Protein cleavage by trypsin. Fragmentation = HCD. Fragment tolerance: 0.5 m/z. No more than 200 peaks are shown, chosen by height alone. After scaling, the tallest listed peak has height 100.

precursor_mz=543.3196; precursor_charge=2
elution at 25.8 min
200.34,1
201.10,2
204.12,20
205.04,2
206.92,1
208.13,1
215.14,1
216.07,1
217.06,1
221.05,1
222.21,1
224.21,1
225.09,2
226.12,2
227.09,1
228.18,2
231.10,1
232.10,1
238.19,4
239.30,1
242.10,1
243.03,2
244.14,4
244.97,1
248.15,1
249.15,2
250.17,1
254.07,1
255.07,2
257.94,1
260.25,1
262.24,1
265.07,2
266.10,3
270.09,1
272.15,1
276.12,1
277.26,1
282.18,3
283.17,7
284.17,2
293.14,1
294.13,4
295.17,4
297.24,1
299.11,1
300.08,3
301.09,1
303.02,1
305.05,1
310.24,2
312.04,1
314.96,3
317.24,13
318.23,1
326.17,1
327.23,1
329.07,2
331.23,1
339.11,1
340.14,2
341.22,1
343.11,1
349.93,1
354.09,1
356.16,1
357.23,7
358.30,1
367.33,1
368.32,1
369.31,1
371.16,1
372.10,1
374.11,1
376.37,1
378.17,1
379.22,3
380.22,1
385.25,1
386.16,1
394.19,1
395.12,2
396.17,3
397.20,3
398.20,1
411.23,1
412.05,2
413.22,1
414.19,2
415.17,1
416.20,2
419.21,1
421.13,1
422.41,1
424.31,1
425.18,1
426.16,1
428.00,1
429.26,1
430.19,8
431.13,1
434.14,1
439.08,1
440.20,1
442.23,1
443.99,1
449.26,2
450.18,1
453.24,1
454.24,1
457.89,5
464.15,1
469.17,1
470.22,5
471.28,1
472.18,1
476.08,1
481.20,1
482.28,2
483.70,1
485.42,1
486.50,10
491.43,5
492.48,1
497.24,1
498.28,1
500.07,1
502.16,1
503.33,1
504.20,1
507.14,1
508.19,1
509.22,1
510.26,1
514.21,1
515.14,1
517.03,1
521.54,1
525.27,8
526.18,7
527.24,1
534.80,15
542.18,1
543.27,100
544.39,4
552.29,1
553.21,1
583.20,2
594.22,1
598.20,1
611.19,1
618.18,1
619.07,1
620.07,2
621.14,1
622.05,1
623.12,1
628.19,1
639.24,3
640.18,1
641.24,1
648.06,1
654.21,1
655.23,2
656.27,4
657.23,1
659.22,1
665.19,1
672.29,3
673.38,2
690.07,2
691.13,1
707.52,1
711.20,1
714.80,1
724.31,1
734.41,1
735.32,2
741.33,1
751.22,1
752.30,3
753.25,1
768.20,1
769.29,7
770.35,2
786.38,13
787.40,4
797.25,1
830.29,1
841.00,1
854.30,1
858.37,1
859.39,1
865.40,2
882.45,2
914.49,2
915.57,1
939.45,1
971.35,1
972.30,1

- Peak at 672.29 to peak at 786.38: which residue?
  For a gap of 114.09, the match is asparagine (N), with residue mass 114.04.

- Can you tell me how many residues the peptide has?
  Its length is 10 residues.

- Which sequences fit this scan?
  NGKNELLLGK
Reliability: high

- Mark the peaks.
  {"204.12": "y2", "300.08": "b3", "317.24": "y3", "396.17": "b4-H2O", "414.19": "b4", "430.19": "y4", "431.13": "y4 isotope", "457.89": "y8 2+", "486.50": "y9 2+", "525.27": "y5-H2O or b5-H2O", "639.24": "b6-NH3", "640.18": "b6-NH3 isotope", "656.27": "b6", "657.23": "b6 isotope", "672.29": "y6", "673.38": "y6 isotope", "752.30": "b7-NH3", "753.25": "b7-NH3 isotope", "769.29": "b7", "770.35": "b7 isotope", "786.38": "y7", "787.40": "y7 isotope", "865.40": "b8-NH3", "882.45": "b8", "914.49": "y8", "915.57": "y8 isotope", "939.45": "b9"}

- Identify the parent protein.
  Uncharacterized zinc protease YmxG (ymxG, Q04805), residues 356 to 365.